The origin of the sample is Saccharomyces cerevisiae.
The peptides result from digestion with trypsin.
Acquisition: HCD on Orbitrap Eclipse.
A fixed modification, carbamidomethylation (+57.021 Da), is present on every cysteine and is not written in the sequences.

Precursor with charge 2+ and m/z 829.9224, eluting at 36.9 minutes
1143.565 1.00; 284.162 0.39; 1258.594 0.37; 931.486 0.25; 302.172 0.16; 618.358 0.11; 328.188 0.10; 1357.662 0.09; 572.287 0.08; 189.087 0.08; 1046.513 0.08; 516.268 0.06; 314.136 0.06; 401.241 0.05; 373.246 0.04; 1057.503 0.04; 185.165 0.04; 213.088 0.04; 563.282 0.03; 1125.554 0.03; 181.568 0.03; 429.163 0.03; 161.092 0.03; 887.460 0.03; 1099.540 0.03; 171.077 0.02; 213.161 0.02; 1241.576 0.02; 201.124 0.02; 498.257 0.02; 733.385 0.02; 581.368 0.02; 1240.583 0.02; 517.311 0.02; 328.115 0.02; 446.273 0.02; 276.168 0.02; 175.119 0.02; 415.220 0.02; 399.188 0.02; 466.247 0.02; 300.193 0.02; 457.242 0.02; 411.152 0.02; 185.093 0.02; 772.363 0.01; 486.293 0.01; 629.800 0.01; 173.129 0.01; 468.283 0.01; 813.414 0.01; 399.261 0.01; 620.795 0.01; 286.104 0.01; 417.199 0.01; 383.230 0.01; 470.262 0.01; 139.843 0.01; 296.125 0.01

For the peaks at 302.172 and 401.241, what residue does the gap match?
The peaks are 99.069 apart, matching valine (V) with residue mass 99.068.

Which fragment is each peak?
{"175.12": "y1", "276.17": "y2", "446.27": "y3", "517.31": "y4", "618.36": "y5", "733.39": "y6", "931.49": "y8", "466.25": "y8 2+", "1046.51": "y9", "1143.57": "y10", "572.29": "y10 2+", "1258.59": "y11", "629.80": "y11 2+", "1357.66": "y12", "189.09": "b2", "302.17": "b3", "401.24": "b4", "516.27": "b5", "813.41": "y7-NH3", "457.24": "y8-H2O 2+", "1125.55": "y10-H2O", "563.28": "y10-H2O 2+", "1240.58": "y11-H2O", "1241.58": "y11-NH3", "620.80": "y11-H2O 2+", "171.08": "b2-H2O", "284.16": "b3-H2O", "383.23": "b4-H2O", "498.26": "b5-H2O", "161.09": "a2", "373.25": "a4", "173.13": "int. SL-CO", "185.09": "int. DP-CO", "185.17": "int. LV-CO", "201.12": "int. SL", "213.09": "int. DP", "213.16": "int. LV", "296.13": "int. PDT-H2O", "300.19": "int. SLV", "314.14": "int. PDT", "328.12": "int. DPD", "328.19": "int. LVD", "415.22": "int. SLVD", "429.16": "int. DPDT"}

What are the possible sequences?
TSLVDPDTPDTAK[Acetyl]TR - 0.99

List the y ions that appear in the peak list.
y1, y2, y3, y4, y5, y6, y8, y9, y10, y11 and y12.

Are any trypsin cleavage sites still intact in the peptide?
No.